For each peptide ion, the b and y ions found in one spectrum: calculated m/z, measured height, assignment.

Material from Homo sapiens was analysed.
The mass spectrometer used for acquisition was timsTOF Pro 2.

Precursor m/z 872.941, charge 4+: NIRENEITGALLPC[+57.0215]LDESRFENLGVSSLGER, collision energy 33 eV
361.183; 194 = y3+ | 435.227; 133 = b7++ | 474.267; 142 = y4+ | 485.751; 204 = b8++ | 514.262; 190 = b9++ |
549.781; 602 = b10++ | 561.299; 99 = y5+ | 606.323; 849 = b11++ | 627.321; 117 = b5+ | 648.331; 101 = y6+ |
662.865; 247 = b12++ | 711.391; 117 = b13++ | 747.400; 97 = y7+ | 756.363; 63 = b6+ | 775.900; 196 = y14++ |
791.406; 109 = b14++ | 804.421; 160 = y8+ | 840.421; 208 = y15++ | 869.448; 129 = b7+ | 897.934; 162 = y16++ |
954.477; 180 = y17++ | 970.495; 121 = b8+ | 1027.517; 152 = b9+ | 1031.548; 103 = y10+ | 1034.492; 93 = y18++ |
1083.018; 999 = y19++ | 1098.554; 295 = b10+ | 1139.560; 154 = y20++ | 1196.102; 295 = y21++ | 1211.638; 85 = b11+ |
1260.132; 125 = y23++ | 1310.655; 150 = y24++ | 1324.722; 152 = b12+ | 1371.679; 152 = b24++

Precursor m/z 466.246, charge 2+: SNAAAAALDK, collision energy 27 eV
202.082; 127 = b2+ | 262.140; 226 = y2+ | 273.119; 137 = b3+ | 375.224; 245 = y3+ | 415.194; 102 = b5+ |
446.261; 310 = y4+ | 517.298; 414 = y5+ | 588.335; 967 = y6+ | 659.372; 999 = y7+ | 730.409; 541 = y8+ |
844.452; 106 = y9+

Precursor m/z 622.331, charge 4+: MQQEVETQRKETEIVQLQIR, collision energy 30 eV
288.203; 609 = y2+ | 329.206; 694 = y5++ | 378.740; 404 = y6++ | 388.165; 64 = b3+ | 416.262; 794 = y3+ |
517.208; 227 = b4+ | 529.346; 808 = y4+ | 616.276; 191 = b5+ | 657.404; 999 = y5+ | 678.896; 439 = y11++ |
744.859; 298 = b12++ | 756.473; 907 = y6+ | 809.380; 446 = b13++ | 846.366; 305 = b7+ | 865.923; 496 = b14++ |
869.557; 489 = y7+ | 871.500; 687 = y14++ | 915.457; 539 = b15++ | 936.021; 411 = y15++ | 985.555; 553 = y16++ |
998.599; 142 = y8+ | 1130.526; 135 = b9+

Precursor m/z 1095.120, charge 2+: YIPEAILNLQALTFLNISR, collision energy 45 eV
262.151; 701 = y2+ | 277.155; 508 = b2+ | 374.207; 919 = b3+ | 375.235; 781 = y3+ | 489.278; 999 = y4+ |
503.250; 532 = b4+ | 574.287; 532 = b5+ | 602.362; 72 = y5+ | 687.371; 854 = b6+ | 749.430; 266 = y6+ |
800.455; 564 = b7+ | 850.478; 532 = y7+ | 914.498; 725 = b8+ | 963.562; 419 = y8+ | 1027.582; 548 = b9+ |
1034.599; 226 = y9+ | 1155.641; 72 = b10+ | 1162.658; 370 = y10+ | 1226.678; 145 = b11+ | 1275.742; 242 = y11+ |
1339.762; 427 = b12+ | 1389.785; 72 = y12+ | 1502.869; 218 = y13+

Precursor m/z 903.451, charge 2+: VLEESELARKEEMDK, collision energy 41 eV
342.202; 982 = b3+ | 393.180; 999 = y3+ | 558.277; 466 = b5+ | 651.265; 333 = y5+ | 687.320; 649 = b6+ |
779.360; 899 = y6+ | 1006.499; 899 = y8+ | 1027.542; 966 = b9+ | 1413.722; 716 = b12+

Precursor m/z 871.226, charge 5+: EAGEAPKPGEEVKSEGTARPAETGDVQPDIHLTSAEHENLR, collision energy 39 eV
258.108; 474 = b3+ | 387.151; 259 = b4+ | 390.698; 725 = b8++ | 458.188; 303 = b5+ | 555.241; 385 = b6+ |
653.829; 629 = y11++ | 668.347; 540 = y5+ | 705.349; 414 = b14++ | 710.371; 999 = y12++ | 769.870; 592 = b15++ |
797.390; 340 = y6+ | 798.381; 651 = b16++ | 816.410; 932 = y14++ | 868.427; 437 = y7+ | 929.974; 444 = y16++ |
955.459; 215 = y8+ | 962.474; 377 = b19++ | 966.453; 377 = b10+ | 1056.507; 200 = y9+ | 1169.591; 407 = y10+ |
1194.564; 89 = b12+ | 1247.588; 392 = b25++ | 1297.122; 525 = b26++ | 1306.650; 311 = y11+ | 1361.152; 185 = b27++

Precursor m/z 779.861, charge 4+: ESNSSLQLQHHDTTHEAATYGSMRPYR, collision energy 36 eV
435.235; 525 = y3+ | 515.250; 999 = y8++ | 601.293; 500 = y10++ | 618.273; 508 = b6+ | 631.300; 262 = b11++ |
636.811; 466 = y11++ | 701.333; 745 = y12++ | 769.862; 550 = y13++ | 820.386; 754 = y14++ | 870.910; 491 = y15++ |
928.423; 610 = y16++ | 987.474; 76 = b9+ | 996.953; 567 = y17++ | 1065.482; 880 = y18++ | 1130.541; 390 = y9+ |
1250.083; 305 = y21++ | 1306.625; 432 = y22++

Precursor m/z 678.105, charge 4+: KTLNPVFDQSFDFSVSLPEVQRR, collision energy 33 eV
327.203; 677 = b6++ | 343.234; 644 = b3+ | 344.198; 405 = y5++ | 392.725; 999 = y6++ | 449.267; 561 = y7++ |
457.277; 553 = b4+ | 492.783; 537 = y8++ | 542.317; 842 = y9++ | 554.330; 627 = b5+ | 558.347; 157 = y4+ |
565.796; 710 = b10++ | 585.833; 74 = y10++ | 653.398; 660 = b6+ | 659.367; 759 = y11++ | 687.390; 768 = y5+ |
696.843; 636 = b12++ | 716.881; 908 = y12++ | 770.378; 305 = b13++ | 784.442; 677 = y6+ | 790.415; 503 = y13++ |
800.466; 454 = b7+ | 833.931; 759 = y14++ | 897.526; 462 = y7+ | 897.960; 479 = y15++ | 915.493; 421 = b8+ |
955.474; 83 = y16++ | 1029.008; 636 = y17++ | 1043.552; 710 = b9+